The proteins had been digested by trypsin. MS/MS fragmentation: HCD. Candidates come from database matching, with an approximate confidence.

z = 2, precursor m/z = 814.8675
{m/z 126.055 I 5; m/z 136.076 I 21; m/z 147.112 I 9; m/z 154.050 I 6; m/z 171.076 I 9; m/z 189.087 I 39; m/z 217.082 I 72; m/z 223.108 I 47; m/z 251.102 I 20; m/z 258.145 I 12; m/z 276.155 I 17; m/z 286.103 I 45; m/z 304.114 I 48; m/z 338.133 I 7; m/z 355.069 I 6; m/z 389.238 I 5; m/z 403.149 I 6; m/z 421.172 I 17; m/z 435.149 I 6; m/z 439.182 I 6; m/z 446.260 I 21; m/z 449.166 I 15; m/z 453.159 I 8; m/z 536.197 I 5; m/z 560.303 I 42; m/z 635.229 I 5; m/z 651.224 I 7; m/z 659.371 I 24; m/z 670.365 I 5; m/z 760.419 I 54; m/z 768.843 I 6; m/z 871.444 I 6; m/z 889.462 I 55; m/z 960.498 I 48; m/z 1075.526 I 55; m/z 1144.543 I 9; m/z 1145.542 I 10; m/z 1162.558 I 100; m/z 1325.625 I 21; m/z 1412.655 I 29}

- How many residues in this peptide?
  The peptide has 15 residues.

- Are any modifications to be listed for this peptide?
  No, nothing to report.

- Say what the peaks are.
  147.112 y1
276.155 y2
389.238 y3
446.260 y4
560.303 y5
659.371 y6
760.419 y7
889.462 y8
960.498 y9
1075.526 y10
1162.558 y11
1325.625 y12
1412.655 y13
217.082 b2
304.114 b3
258.145 y2-H2O
871.444 y8-H2O
1144.543 y11-H2O
1145.542 y11-NH3
286.103 b3-H2O
449.166 b4-H2O
536.197 b5-H2O
651.224 b6-H2O
189.087 a2
223.108 internal SY-CO
251.102 internal SY
338.133 internal SYS
453.159 internal SYSD
136.076 imm Y

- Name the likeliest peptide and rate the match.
  SESYSDAETVNGIEK [99%]

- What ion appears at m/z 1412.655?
  Ion y13 is the peak at m/z 1412.655: the last 13 residues (SYSDAETVNGIEK), charge 1+.

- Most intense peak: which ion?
  Ion: y11. m/z: 1162.558. Corresponds to the last 11 residues (SDAETVNGIEK), charge 1+.